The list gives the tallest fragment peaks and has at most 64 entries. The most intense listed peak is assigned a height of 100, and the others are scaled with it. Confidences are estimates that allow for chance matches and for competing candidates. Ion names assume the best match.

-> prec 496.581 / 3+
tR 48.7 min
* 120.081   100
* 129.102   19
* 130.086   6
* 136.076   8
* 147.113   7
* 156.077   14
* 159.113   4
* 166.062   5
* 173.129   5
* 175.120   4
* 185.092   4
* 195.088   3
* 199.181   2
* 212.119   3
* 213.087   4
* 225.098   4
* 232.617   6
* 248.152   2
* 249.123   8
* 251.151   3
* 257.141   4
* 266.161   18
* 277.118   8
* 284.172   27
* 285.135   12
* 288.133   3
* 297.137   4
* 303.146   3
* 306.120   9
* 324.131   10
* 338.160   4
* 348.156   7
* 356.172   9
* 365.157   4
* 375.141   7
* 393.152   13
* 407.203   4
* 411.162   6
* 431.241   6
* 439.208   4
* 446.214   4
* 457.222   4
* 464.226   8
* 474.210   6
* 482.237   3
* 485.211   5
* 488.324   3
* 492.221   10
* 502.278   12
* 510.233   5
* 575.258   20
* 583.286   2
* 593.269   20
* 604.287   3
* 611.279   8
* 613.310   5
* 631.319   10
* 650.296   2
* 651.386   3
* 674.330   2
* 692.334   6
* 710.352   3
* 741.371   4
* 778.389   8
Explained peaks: 147.113 (y(1)), 284.172 (y(2)), 431.241 (y(3)), 502.278 (y(4)), 631.319 (y(5)), 778.389 (y(6)), 324.131 (b(3)), 411.162 (b(4)), 510.233 (b(5)), 611.279 (b(6)), 710.352 (b(7)), 129.102 (y(1)-H2O), 130.086 (y(1)-NH3), 266.161 (y(2)-H2O), 613.310 (y(5)-H2O), 306.120 (b(3)-H2O), 393.152 (b(4)-H2O), 492.221 (b(5)-H2O), 593.269 (b(6)-H2O), 297.137 (b(6)-H2O(2+)), 692.334 (b(7)-H2O), 482.237 (a(5)), 583.286 (a(6)), 195.088 (int(GH)), 225.098 (int(HS)), 249.123 (int(FE-CO)), 257.141 (int(FH-CO)), 277.118 (int(FE)), 285.135 (int(FH)), 348.156 (int(FEA)), 356.172 (int(AFH)), 485.211 (int(EAFH)), 120.081 (imm F)
Putative IDs:
1. EGHSVTVFEAFHK [confident, 99%]
PTMs: none; Theoretical neutral mass: 1486.7205 Da; Intensity explained: 72%; Cleavages seen: 10 of 12; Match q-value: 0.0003; Protein: Glutamate synthase (NADPH), homotetrameric (gltA, Q73QN6); Species: Treponema denticola

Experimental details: Sample from Treponema denticola ATCC 35405. Conditions of this sample: strain: ATCC 35405. The peptides result from digestion with trypsin. Spectra were acquired by HCD fragmentation; the instrument was Q Exactive.